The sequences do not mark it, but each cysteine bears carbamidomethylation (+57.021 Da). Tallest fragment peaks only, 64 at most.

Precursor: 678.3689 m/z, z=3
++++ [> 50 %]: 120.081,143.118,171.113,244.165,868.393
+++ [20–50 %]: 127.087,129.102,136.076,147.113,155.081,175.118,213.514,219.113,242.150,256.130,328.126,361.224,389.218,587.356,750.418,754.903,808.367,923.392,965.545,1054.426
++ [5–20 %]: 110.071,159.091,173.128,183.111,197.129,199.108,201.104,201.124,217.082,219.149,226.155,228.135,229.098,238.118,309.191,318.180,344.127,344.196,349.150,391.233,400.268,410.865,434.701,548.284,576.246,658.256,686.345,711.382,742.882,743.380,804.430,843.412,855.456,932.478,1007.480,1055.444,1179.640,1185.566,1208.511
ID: GLGPTVSELDVSKYPVFPK
How sure: 0.99
Precursor mass error: -1.6 ppm; Share of listed intensity explained: 46%; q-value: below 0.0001; Residues whose order the peaks leave open: G1-L2, P4-T5, E8-L9, D10-V11, S12-K13, P15-V16
Fragment ions:
y1	147.113
y2	244.165
y3	391.233
y5	587.356
y6	750.418
y8	965.545
y10	1179.640
y12²⁺	711.382
y13²⁺	754.903
y14²⁺	804.430
b2	171.113
b3	228.135
y1-H2O	129.102
y2-H2O	226.155
a2	143.118
GPT-H2O internal	238.118
GPT internal	256.130
PVF internal	344.196
KYP internal	389.218
immonium F	120.081
immonium Y	136.076

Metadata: Sample source (organism): Dreissena rostriformis bugensis. Sample details: material: digestive gland. Protease for the digest: trypsin. The experiment used Q Exactive HF-X as its mass spectrometer.